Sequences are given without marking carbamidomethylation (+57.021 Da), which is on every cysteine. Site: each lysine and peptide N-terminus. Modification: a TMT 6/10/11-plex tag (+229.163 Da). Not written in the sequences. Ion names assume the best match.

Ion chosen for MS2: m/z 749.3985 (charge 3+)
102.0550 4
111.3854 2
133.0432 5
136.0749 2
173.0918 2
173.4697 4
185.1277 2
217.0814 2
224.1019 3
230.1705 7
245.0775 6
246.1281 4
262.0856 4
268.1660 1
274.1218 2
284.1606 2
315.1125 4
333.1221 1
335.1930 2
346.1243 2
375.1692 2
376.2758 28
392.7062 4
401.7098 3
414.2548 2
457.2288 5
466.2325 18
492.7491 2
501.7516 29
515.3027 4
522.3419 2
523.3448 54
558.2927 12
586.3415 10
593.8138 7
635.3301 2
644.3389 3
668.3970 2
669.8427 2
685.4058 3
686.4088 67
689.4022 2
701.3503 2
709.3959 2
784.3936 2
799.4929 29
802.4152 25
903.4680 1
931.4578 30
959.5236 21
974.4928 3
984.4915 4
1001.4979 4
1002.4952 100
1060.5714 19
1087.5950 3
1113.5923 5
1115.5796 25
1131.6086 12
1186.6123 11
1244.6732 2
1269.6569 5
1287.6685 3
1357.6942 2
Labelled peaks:
mz,ion
376.2758,y1
523.3448,y2
686.4088,y3
799.4929,y4
959.5236,y5
1060.5714,y6
1131.6086,y7
414.2548,b2
515.3027,b3
586.3415,b4
802.4152,b6
931.4578,b7
1002.4952,b8
1115.5796,b9
1186.6123,b10
1287.6685,b11
668.3970,y3-H2O
335.1930,y3-NH3++
1113.5923,y7-H2O
984.4915,b8-H2O
1269.6569,b11-H2O
903.4680,a7
173.0918,internal-TA
185.1277,internal-AI
217.0814,internal-TD
245.0775,internal-DE
246.1281,internal-CL-CO
262.0856,internal-TC
274.1218,internal-CL
315.1125,internal-ATC-H2O
333.1221,internal-ATC
346.1243,internal-TDE
375.1692,internal-TCL
102.0550,immonium E
133.0432,immonium C(cam)
136.0749,immonium Y
230.1705,cleaved tag
Sequence: PSTATDEAIATCLYFK (prob. 0.99)
Modified residues: only the fixed ones
Monoisotopic mass: 2245.1706 Da
Precursor error: +1.4 ppm
Cleavages seen: 13 of 15
Taxon: Chlamydomonas reinhardtii
Order not fixed by the main ion series: P1-S2, T5-D6

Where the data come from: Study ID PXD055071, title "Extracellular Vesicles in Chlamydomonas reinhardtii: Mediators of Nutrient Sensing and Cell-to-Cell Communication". This sample is of Chlamydomonas reinhardtii origin. The study examines extracellular vesicles released by the green microalga Chlamydomonas reinhardtii at different growth stages and under nitrogen depletion. EV proteomes were compared across logarithmic growth, nitrogen depletion and plateau (stationary) stage cultures, each in triplicate. Sample conditions: material: extracellular vesicles from culture medium. Proteins were proteolysed with trypsin. The fragmentation method was HCD, and the measurements were made on Orbitrap Fusion.